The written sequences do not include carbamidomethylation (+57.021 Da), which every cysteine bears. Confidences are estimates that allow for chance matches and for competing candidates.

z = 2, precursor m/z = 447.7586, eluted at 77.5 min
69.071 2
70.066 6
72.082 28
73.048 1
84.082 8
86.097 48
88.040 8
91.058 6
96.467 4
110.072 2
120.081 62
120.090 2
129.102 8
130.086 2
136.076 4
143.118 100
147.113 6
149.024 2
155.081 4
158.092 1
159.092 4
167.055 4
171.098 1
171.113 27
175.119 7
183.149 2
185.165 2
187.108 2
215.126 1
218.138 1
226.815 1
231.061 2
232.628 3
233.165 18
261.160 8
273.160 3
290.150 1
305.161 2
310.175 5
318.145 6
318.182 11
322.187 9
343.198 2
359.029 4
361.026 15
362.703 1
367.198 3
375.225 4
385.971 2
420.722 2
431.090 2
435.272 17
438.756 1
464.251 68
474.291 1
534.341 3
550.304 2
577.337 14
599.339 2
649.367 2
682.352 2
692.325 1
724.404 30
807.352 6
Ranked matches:
1. GLFLPGYK, near certain
PTMs: none | Molecular formula: C45H67N9O10 | Intensity explained: 73% | Backbone bonds with an ion: 6 of 7 | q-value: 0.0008 | Protein: 4-hydroxyphenylpyruvate dioxygenase (WBGene00104519, A0A8R1YFM2) | Protein's organism: Pristionchus pacificus | Measured neutral mass: 893.503 Da | Order not shown by the fragments: G1-L2
Assignments:
y1: 147.11
y2: 310.18
y3: 367.20
y4: 464.25
y4++: 232.63
y5: 577.34
y6: 724.40
y6++: 362.70
b2: 171.11
b3: 318.18
y1-H2O: 129.10
y1-NH3: 130.09
a2: 143.12
precursor-H2O++: 438.76
internal PG: 155.08
internal LF-CO: 233.17
internal LF: 261.16
internal PGY: 318.15
imm P: 70.07
imm K-NH3: 84.08
imm L/I: 86.10
imm F: 120.08
imm Y: 136.08

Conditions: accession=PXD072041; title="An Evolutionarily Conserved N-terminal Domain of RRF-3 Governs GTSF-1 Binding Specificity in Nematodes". Organisms in this study: Caenorhabditis briggsae and Pristionchus pacificus. Sample details: material: whole animals (gravid adults); genotype: wild type; treatment: IgG control (rabbit IgG); time: adult; extract: immunoprecipitation. Protein digestion was performed with trypsin. Peptides were fragmented with HCD and the spectra were recorded on Q Exactive Plus.